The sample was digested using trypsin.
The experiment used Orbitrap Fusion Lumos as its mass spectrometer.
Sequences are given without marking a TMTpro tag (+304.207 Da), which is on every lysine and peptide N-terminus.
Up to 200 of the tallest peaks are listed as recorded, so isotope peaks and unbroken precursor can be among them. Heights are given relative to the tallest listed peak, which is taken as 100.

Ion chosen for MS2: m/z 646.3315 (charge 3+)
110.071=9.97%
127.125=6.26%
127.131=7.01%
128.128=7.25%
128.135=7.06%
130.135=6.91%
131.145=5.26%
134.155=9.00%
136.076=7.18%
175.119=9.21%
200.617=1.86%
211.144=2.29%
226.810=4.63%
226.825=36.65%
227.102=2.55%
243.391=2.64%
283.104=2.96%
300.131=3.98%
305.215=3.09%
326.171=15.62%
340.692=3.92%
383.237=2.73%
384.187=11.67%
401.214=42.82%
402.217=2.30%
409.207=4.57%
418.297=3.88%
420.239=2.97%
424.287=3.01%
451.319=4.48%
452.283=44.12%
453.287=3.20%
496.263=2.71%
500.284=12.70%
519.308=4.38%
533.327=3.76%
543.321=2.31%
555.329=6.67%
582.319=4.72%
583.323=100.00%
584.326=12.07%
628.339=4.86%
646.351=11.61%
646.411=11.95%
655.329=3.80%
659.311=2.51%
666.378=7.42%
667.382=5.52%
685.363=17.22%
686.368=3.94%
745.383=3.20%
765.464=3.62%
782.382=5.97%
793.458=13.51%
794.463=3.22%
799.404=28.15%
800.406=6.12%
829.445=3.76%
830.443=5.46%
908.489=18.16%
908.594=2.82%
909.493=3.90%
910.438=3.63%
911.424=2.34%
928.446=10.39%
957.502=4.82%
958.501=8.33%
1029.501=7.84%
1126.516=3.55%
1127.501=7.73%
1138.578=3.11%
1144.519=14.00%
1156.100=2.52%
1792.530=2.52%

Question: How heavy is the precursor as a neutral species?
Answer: Neutral mass: 1935.973 Da; formula: (m/z − 1.00728) × 3.

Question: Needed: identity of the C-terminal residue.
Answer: Arginine, R.

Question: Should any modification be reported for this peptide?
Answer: No, none to report.

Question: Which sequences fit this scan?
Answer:
#1 FMPLDTENGQVPER (99%)

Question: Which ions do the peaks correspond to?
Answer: 175.119 is y1 | 401.214 is y3 | 500.284 is y4 | 628.339 is y5 | 685.363 is y6 | 799.404 is y7 | 928.446 is y8 | 1029.501 is y9 | 1144.519 is y10 | 452.283 is b1 | 583.323 is b2 | 793.458 is b4 | 908.489 is b5 | 1138.578 is b7 | 384.187 is y3-NH3 | 782.382 is y7-NH3 | 910.438 is y8-H2O | 911.424 is y8-NH3 | 1126.516 is y10-H2O | 1127.501 is y10-NH3 | 424.287 is a1 | 555.329 is a2 | 765.464 is a4 | 211.144 is PL internal | 227.102 is PE internal | 300.131 is NGQ internal | 326.171 is PLD internal | 305.215 is whole tag | 127.125 is reporter | 127.131 is reporter | 128.128 is reporter | 128.135 is reporter | 130.135 is reporter | 131.145 is reporter | 134.155 is reporter | 402.217 is y3 isotope | 453.287 is b1 isotope | 584.326 is b2 isotope | 686.368 is y6 isotope | 794.463 is b4 isotope | 800.406 is y7 isotope | 909.493 is b5 isotope